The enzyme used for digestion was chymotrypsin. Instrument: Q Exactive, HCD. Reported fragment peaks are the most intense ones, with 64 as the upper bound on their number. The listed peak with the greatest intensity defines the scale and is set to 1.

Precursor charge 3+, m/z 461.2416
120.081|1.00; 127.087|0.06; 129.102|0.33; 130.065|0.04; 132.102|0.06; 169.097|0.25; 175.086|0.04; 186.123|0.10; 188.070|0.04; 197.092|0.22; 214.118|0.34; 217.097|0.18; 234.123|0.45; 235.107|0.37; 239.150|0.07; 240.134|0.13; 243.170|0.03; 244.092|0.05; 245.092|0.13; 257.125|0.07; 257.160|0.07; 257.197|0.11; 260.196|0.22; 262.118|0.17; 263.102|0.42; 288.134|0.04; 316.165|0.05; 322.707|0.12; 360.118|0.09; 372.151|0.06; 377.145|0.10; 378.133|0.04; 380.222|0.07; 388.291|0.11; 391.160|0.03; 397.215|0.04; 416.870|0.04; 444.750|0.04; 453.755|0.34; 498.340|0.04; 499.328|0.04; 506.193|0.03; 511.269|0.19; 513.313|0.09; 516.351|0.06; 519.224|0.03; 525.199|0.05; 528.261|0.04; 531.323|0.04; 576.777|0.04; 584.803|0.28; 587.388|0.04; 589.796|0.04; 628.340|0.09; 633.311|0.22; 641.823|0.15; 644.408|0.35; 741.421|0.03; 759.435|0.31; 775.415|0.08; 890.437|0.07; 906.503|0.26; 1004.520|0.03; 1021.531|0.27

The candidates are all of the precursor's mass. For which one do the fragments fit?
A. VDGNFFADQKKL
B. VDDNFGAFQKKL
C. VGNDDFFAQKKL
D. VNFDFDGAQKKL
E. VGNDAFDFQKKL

Option D. Matched ions (b and y): 5 for A, 5 for B, 6 for C, 16 for D and 5 for E.

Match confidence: firm, 99%
Peak identities: imm F (120.081); y1 (132.102); a2 (186.123); b2-NH3 (197.092); b2 (214.118); internal NF-CO (234.123); internal FD-CO (235.107); y2-NH3 (243.170); internal DGA (244.092); internal GAQ (257.125); internal QK (257.160); internal KK (257.197); y2 (260.196); internal NF (262.118); internal FD (263.102); y6(2+) (322.707); internal DGAQ (372.151); internal NFD (377.145); y7(2+) (380.222); y3 (388.291); internal FDGA (391.160); y8-H2O(2+) (444.750); y8(2+) (453.755); y4-H2O (498.340); y4-NH3 (499.328); y9(2+) (511.269); y4 (516.351); internal FDFD (525.199); y10(2+) (584.803); y5 (587.388); y11-NH3(2+) (633.311); y11(2+) (641.823); y6 (644.408); y7-H2O (741.421); y7 (759.435); y8 (906.503); y9 (1021.531)